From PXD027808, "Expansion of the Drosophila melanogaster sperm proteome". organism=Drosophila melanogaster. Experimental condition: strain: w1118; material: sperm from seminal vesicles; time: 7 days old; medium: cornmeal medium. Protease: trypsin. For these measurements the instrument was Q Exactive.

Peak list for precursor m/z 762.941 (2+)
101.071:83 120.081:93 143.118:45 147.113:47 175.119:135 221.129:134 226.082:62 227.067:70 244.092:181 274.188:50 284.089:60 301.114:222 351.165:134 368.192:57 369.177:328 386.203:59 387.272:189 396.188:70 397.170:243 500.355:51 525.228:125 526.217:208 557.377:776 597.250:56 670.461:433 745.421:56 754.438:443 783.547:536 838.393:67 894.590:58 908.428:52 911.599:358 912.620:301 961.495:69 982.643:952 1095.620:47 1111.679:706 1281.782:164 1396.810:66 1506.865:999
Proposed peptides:
1) QDGLEAQLLGIIVR | 0.99
Molecular formula: C67H117N19O21; Theoretical neutral mass: 1523.8671 Da; Cleavages seen: 13 of 13; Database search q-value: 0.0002; Precursor neutral mass: 1523.867 Da; Order not shown by the fragments: none
Explained peaks: {"y9": 982.643, "y5": 557.377, "y10": 1111.679, "y7": 783.547, "y6": 670.461, "y8": 911.599, "b4-NH3": 397.170, "b3": 301.114, "b5-NH3": 526.217, "y3": 387.272, "b2": 244.092, "y12": 1281.782, "y1": 175.119, "b5-H2O": 525.228, "a1": 101.071, "b2-NH3": 227.067, "b4-H2O": 396.188, "b8-NH3": 838.393, "y13": 1396.810, "b2-H2O": 226.082, "b3-NH3": 284.089, "b6-NH3": 597.250, "y4": 500.355, "y2": 274.188}